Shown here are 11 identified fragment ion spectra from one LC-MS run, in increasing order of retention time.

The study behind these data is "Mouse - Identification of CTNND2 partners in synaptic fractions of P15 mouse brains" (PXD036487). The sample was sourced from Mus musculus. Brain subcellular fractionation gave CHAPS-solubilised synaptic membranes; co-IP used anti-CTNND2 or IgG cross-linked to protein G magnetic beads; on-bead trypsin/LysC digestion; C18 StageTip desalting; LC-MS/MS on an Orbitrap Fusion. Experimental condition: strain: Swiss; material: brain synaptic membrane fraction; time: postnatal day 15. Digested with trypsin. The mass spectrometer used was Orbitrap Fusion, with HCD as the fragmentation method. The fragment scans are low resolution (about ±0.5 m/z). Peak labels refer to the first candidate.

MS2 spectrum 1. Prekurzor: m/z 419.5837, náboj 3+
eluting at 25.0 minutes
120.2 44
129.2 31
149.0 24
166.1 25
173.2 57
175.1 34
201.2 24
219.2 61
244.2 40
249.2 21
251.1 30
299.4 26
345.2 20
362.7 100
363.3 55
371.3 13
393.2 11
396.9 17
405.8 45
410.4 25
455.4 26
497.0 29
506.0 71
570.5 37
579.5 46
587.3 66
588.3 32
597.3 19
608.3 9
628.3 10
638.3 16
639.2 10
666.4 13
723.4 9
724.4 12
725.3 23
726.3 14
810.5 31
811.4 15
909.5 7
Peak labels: y6++ = 362.7, y9++ = 506.0, a2 = 219.2, y3++ = 173.2, y10++ = 579.5, y7++ = 405.8, immonium F = 120.2, y2 = 244.2, y1-H2O = 129.2, y7 = 810.5, y9-H2O++ = 497.0, y8++ = 455.4, y3 = 345.2, y7-H2O++ = 396.9, y7 iso1 = 811.4, b7++ = 393.2, y6 = 723.4, y8 = 909.5
Call: VFTVSHIKTPK
Est. probability: 99%
Close rivals: n/a
Chemical formula: C59H97N15O15
Calculated mass: 1255.7289 Da
Matched intensity: 55%
Order taken from the database: H6-I7, P10-K11

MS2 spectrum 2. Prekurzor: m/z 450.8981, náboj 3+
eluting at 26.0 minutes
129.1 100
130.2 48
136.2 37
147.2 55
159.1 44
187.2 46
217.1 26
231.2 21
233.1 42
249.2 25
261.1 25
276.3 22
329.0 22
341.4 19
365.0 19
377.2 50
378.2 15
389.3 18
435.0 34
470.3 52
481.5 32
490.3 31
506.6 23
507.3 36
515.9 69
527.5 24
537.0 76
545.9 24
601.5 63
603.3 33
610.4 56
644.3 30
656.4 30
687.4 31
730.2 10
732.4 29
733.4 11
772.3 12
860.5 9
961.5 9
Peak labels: y1-H2O = 129.1, y10++ = 610.4, y1 = 147.2, y3 = 377.2, a2 = 233.1, y8++ = 481.5, y4 = 490.3, y6 = 732.4, b2 = 261.1, y9++ = 545.9, y2 = 276.3, y3 iso1 = 378.2, y6 iso1 = 733.4, b6-H2O = 730.2, y7 = 860.5, y8 = 961.5
Call: MEETKELITEK
Est. probability: 99%
Close rivals: n/a
Chemical formula: C57H99N13O22S
Calculated mass: 1349.6748 Da
Matched intensity: 38%
Order taken from the database: E6-L7

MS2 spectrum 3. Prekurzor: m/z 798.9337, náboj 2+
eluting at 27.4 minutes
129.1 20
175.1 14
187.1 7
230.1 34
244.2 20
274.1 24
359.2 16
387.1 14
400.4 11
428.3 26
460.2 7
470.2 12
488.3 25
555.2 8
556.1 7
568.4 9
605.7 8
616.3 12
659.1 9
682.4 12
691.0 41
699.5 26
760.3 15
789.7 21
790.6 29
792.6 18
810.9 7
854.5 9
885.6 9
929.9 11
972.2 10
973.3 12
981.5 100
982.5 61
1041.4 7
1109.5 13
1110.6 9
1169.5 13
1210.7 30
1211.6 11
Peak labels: y9 = 981.5, y9 iso1 = 982.5, y13++ = 691.0, y11 = 1210.7, y4 = 428.3, b5 = 488.3, b3 = 274.1, y2 = 244.2, y1-H2O = 129.1, a4 = 359.2, b4 = 387.1, y10 = 1109.5, b11 = 1169.5, b5-H2O = 470.2, b6 = 616.3, y11 iso1 = 1211.6, y10 iso1 = 1110.6, y10++ = 555.2, a5 = 460.2, b10 = 1041.4
Call: SEGITKPSLQQPSPK
Est. probability: 99%
Close rivals: n/a
Chemical formula: C69H117N19O24
Calculated mass: 1595.8519 Da
Matched intensity: 63%
Order taken from the database: S1-E2, P7-Q10, P12-S13, P14-K15

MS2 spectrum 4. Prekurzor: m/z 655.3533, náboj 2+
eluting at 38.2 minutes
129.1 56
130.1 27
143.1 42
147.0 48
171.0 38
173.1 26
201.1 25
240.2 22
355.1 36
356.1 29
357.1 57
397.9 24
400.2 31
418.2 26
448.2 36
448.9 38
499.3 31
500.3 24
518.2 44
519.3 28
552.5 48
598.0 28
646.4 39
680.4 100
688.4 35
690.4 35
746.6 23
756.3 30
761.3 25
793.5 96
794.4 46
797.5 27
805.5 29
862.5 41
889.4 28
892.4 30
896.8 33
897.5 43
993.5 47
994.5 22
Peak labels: y6 = 680.4, y7 = 793.5, y1-H2O = 129.1, y1 = 147.0, y9 = 993.5, y7 iso1 = 794.4, precursor-H2O++ = 646.4, b2-H2O = 171.0, b5-H2O = 499.3, b4-H2O = 400.2, y8 = 892.4, b4 = 418.2, y9 iso1 = 994.5
Call: STQTVLPYTATK
Est. probability: 90%
Close rivals: n/a
Chemical formula: C58H96N14O20
Calculated mass: 1308.6925 Da
Matched intensity: 41%
Order taken from the database: S1-Q3, P7-T11

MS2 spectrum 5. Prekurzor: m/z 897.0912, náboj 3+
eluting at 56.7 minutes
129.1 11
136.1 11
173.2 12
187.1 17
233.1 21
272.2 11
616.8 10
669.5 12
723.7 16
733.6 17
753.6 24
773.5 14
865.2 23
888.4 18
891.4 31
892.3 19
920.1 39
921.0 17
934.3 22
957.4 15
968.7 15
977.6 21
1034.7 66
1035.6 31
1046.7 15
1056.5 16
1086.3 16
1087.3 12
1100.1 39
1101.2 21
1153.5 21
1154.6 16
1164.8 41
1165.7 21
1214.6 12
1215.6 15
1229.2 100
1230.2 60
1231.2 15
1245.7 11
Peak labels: b22++ = 1229.2, b19++ = 1034.7, b21++ = 1164.8, b20++ = 1100.1, precursor-H2O+++ = 891.4, b14++ = 753.6, b17++ = 934.3, a11 = 1153.5, y2 = 233.1, b18++ = 977.6, b18-H2O++ = 968.7, b7 = 773.5, b12++ = 669.5, b2 = 173.2, immonium Y = 136.1
Call: TAPERFAPPVDRPAPTYSNMEEVD
Est. probability: 90%
Close rivals: n/a
Chemical formula: C117H177N31O40S
Calculated mass: 2688.2490 Da
Matched intensity: 49%
Order taken from the database: T1-A2, P3-A7, P8-R12, P13-A14, P15-Y17, V23-D24

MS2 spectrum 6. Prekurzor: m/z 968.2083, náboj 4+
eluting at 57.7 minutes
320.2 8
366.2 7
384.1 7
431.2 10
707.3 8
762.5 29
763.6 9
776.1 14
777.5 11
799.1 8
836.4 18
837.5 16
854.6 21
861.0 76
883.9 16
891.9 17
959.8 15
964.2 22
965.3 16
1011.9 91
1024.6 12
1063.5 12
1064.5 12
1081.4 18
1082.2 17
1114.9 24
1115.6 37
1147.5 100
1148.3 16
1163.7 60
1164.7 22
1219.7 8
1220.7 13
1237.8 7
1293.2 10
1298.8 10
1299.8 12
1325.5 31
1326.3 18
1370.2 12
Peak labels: y33+++ = 1147.5, y28+++ = 1011.9, y21++ = 1163.7, y24++ = 1325.5, y20++ or y32+++ = 1114.9, y24+++ = 883.9, y21+++ = 776.1, y12 = 1299.8, b4 = 431.2, y7++ = 384.1
Call: MGNQPPGGVPGTQPLLPNSMDPTRQQGHPNMGGSMQR
Est. probability: 90%
Close rivals: n/a
Chemical formula: C159H257N53O52S4
Calculated mass: 3868.7978 Da
Matched intensity: 42%
Order taken from the database: M1-Q4, P5-V9, P10-Q13, P14-L16, P17-Q25, Q26-N30, M31-R37

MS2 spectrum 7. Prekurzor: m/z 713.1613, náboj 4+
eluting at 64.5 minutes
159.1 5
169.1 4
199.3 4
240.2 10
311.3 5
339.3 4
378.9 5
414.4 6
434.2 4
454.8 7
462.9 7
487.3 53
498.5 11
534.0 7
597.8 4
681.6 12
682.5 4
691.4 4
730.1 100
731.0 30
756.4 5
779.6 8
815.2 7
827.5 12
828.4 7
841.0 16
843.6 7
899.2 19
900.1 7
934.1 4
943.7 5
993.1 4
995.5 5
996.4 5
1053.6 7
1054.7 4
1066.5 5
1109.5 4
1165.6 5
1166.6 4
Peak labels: y15++ = 730.1, y15+++ = 487.3, y19++ = 899.2, y14++ = 681.6, y16++ = 779.6, y17++ = 815.2, b12 = 1053.6, b12 iso1 = 1054.7, a2 = 199.3
Call: LLPPPAAGPPAAPAAVPPAAVPARPTAPASR
Est. probability: 90%
Close rivals: n/a
Chemical formula: C131H213N37O34
Calculated mass: 2848.6076 Da
Matched intensity: 50%
Order taken from the database: L1-A12, P13-A14, P18-R31

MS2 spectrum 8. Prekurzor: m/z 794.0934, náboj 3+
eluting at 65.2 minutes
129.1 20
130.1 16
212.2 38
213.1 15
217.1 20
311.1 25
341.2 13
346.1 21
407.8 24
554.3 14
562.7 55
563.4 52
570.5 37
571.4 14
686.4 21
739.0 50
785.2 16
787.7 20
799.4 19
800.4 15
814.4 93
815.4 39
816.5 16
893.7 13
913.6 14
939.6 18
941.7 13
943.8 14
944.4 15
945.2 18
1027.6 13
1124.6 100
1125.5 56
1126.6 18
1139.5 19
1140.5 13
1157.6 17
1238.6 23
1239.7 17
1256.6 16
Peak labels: y10 = 1124.6, y7 = 814.4, y10 iso1 = 1125.5, y10++ = 562.7, y7 iso1 = 815.4, b10-H2O++ = 570.5, y7++ = 407.8, b11-H2O = 1238.6, b3 = 346.1, b6 = 686.4, b2 = 217.1, y1-H2O = 129.1, b10-H2O = 1139.5, b7 = 799.4, b10 = 1157.6, b11-H2O iso1 = 1239.7, b11 = 1256.6, y8 = 913.6, y10-NH3++ or y10-H2O++ = 554.3, y9 = 1027.6, b10-H2O iso1 = 1140.5
Call: SEEIQVIKETVPNVPQEALEK
Est. probability: 90%
Close rivals: n/a
Chemical formula: C104H174N26O37
Calculated mass: 2379.2533 Da
Matched intensity: 62%
Order taken from the database: S1-E2, I4-V6, K8-T10, P15-K21

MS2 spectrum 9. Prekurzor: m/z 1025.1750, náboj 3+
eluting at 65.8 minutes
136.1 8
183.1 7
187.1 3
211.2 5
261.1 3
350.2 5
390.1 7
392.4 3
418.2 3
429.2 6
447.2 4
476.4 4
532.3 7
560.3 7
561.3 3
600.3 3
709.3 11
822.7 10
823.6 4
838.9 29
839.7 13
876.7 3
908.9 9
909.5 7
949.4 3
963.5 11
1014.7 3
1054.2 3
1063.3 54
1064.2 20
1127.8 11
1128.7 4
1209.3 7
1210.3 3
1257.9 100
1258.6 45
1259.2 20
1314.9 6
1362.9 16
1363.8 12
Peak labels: y26++ = 1257.9, y23++ = 1063.3, y26+++ = 838.9, y28++ = 1362.9, y24++ = 1127.8, y23+++ = 709.3, y29+++ = 963.5, y18++ = 822.7, y28+++ = 908.9, immonium Y = 136.1, b5 = 560.3, y25++ = 1209.3, y5 = 532.3, b4-H2O = 429.2, b3 = 350.2, b4 = 447.2, y10++ = 476.4, b8 = 949.4, y27+++ = 876.7, b5 iso1 = 561.3, y22++ = 1014.7, y8++ = 392.4, b2 = 187.1
Call: EGYPLPYEPPATDGSPGPTPVPAPGPGSGRR
Est. probability: 90%
Close rivals: n/a
Chemical formula: C137H205N37O44
Calculated mass: 3072.4941 Da
Matched intensity: 66%
Order taken from the database: E1-G2, P10-D13, G14-V21, P22-A23, P24-P26, G27-R31

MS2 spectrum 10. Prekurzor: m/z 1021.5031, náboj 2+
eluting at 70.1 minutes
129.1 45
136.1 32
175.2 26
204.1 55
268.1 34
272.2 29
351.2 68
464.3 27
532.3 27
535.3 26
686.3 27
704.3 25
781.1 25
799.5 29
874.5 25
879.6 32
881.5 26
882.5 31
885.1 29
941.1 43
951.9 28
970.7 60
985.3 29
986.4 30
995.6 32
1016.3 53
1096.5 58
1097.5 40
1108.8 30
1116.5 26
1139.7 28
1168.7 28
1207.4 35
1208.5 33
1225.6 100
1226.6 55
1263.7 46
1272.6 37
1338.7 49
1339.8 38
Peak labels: y12 = 1225.6, y3 = 351.2, y11 = 1096.5, y2 = 204.1, y12 iso1 = 1226.6, y13 = 1338.7, y1-H2O = 129.1, y11 iso1 = 1097.5, y13 iso1 = 1339.8, b3-H2O = 268.1, y10 = 995.6, y19++ = 986.4, b8-H2O = 799.5, y4 = 464.3, b7-H2O = 686.3, y9 = 881.5, y5 = 535.3, b7 = 704.3
Call: ATLSDSEIETNSATSAIFGK
Est. probability: 99%
Close rivals: n/a
Chemical formula: C86H140N22O35
Calculated mass: 2040.9851 Da
Matched intensity: 51%
Order taken from the database: T2-E7, S12-S15, G19-K20

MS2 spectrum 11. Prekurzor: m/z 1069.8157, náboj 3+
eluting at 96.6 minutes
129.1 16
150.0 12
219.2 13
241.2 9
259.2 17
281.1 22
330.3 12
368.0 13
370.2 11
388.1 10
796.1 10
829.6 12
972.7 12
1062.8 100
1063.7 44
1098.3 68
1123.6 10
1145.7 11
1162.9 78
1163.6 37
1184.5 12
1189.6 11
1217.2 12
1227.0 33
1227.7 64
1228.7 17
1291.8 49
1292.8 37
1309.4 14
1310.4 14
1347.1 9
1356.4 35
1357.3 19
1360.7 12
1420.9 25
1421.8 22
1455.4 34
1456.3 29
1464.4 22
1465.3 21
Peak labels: b19++ = 1062.8, b21++ = 1162.9, b20++ = 1098.3, b23++ = 1291.8, b24++ = 1356.4, b26-H2O++ = 1455.4, b22++ = 1227.0, b25++ = 1420.9, y2 = 281.1, b26++ = 1464.4, y3 = 368.0, y1 = 150.0, b4-H2O = 388.1, b24-H2O++ = 1347.1
Call: KYGGITSFENTAIEVDREIAEEEEESMM
Est. probability: 90%
Close rivals: n/a
Chemical formula: C135H211N33O53S2
Calculated mass: 3206.4271 Da
Matched intensity: 51%
Order taken from the database: K1-I19